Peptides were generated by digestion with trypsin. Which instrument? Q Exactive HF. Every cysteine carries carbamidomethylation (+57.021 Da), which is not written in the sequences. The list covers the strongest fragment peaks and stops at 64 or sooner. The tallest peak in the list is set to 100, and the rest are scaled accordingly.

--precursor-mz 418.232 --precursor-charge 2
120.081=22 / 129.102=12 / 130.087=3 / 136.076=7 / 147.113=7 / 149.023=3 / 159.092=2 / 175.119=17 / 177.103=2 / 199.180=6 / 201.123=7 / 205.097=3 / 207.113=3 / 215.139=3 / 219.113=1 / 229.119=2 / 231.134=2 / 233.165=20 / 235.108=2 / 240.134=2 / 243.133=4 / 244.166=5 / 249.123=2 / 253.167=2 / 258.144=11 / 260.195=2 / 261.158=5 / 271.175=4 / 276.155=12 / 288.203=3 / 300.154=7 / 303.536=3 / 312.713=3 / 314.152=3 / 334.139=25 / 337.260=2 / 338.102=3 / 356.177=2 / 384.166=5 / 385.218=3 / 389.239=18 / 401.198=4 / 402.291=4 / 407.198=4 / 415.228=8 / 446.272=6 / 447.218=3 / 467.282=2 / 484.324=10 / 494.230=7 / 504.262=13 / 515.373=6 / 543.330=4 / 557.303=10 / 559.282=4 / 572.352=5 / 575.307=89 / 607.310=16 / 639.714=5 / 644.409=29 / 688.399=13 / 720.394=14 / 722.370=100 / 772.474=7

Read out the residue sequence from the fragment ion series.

The precursor ion (m/z 418.232, charge 2+) has a neutral mass of 834.449 Da.

y ions: C-terminus first, starting mass water plus a proton (19.018):
y1 147.113: +128.095 = K
y2 276.155: +129.042 = E
y3 389.239: +113.084 = L/I
y4 504.262: +115.023 = D
y5 575.307: +71.045 = A
y6 722.370: +147.063 = F
The last y ion falls 113.09 short of MH+, which corresponds to L/I

Starting from a proton (1.007), the b series reads from the N-terminus:
b2 261.158: +260.151 = possibly F + L/I (order not shown)
b? 447.218: +186.060 = possibly W, or A + D, or E + G (order not shown)
Going from the last b ion to the whole peptide (MH+ minus water): 370.23 = a gap, not read here

The matching sequence is IFADLEK, which has a calculated mass of 834.449 Da. The ladders do not distinguish L from I.

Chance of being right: 99%
Assignments: 120.081 -> F immonium, 129.102 -> y1-H2O, 130.087 -> y1-NH3, 147.113 -> y1, 201.123 -> DL-CO internal, 215.139 -> LE-CO internal, 219.113 -> FA internal, 229.119 -> DL internal, 233.165 -> a2, 243.133 -> LE internal, 258.144 -> y2-H2O, 261.158 -> b2, 276.155 -> y2, 300.154 -> ADL internal, 334.139 -> FAD internal, 389.239 -> y3, 447.218 -> b4, 504.262 -> y4, 557.303 -> y5-H2O, 575.307 -> y5, 722.370 -> y6